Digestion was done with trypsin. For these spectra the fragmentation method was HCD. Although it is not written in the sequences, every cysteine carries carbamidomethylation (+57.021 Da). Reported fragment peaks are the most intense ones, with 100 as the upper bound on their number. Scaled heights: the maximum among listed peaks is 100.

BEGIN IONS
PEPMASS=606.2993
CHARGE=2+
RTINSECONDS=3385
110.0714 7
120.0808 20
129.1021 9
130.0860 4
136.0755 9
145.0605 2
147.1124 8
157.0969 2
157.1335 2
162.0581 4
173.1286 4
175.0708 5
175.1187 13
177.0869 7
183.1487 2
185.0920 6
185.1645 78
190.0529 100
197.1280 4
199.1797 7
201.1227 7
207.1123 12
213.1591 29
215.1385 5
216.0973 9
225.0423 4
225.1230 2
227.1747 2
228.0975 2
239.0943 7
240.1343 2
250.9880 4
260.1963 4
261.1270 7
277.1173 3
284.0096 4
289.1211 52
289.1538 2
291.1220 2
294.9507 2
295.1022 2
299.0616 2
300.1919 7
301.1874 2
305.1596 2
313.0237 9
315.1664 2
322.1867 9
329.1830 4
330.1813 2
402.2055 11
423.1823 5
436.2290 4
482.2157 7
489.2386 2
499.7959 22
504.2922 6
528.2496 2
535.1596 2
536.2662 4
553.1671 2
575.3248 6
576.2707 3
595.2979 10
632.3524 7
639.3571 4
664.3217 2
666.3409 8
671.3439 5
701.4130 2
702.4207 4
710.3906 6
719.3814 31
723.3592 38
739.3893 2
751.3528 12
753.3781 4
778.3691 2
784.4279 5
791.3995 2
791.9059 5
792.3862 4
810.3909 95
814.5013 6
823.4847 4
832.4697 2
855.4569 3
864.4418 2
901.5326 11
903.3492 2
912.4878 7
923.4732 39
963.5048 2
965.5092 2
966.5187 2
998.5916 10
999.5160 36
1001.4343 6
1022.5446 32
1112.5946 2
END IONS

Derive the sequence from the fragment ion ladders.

For precursor m/z 606.2993 and charge 2+: neutral mass 1210.584 Da.

y ladder, read from the C-terminal end, beginning with water plus a proton (19.018):
y1 175.1187: +156.1009 = R
y2 322.1867: +147.0680 = F
y3 482.2157: +160.0290 = C(+57.02)
y4 595.2979: +113.0822 = L/I
y5 666.3409: +71.0430 = A
y6 723.3592: +57.0183 = G
y7 810.3909: +87.0317 = S
y8 923.4732: +113.0823 = L/I
y9 1022.5446: +99.0714 = V
Last y -> MH+ (whole peptide): 189.05 = M(+15.99) with the terminal +42.01

b-ion ladder, read starting at the N-terminus, from a single proton (1.007):
b1 190.0529: +189.0456 = M(+15.99) with the terminal +42.01
b2 289.1211: +99.0682 = V
b3 402.2055: +113.0844 = L/I
b4 489.2386: +87.0331 = S

The assignment is [+42.0106]-M[+15.9949]VLSGALCFR, and calculation gives its mass as 1210.584 Da. The masses do not tell L from I, so that choice is not read from the ladders.

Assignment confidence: 0.99
Annotated peaks: 175.1187 [y1], 322.1867 [y2], 482.2157 [y3], 595.2979 [y4], 666.3409 [y5], 723.3592 [y6], 810.3909 [y7], 923.4732 [y8], 1022.5446 [y9], 190.0529 [b1], 289.1211 [b2], 402.2055 [b3], 489.2386 [b4], 305.1596 [y2-17], 792.3862 [y7-18], 225.1230 [b2-64], 528.2496 [b5-18], 162.0581 [a1], 261.1270 [a2], 145.0605 [int SG], 173.1286 [int LS-28], 185.1645 [int VL-28], 201.1227 [int LS], 213.1591 [int VL], 216.0973 [int SGA], 300.1919 [int VLS], 329.1830 [int LSGA], 120.0808 [imm. F]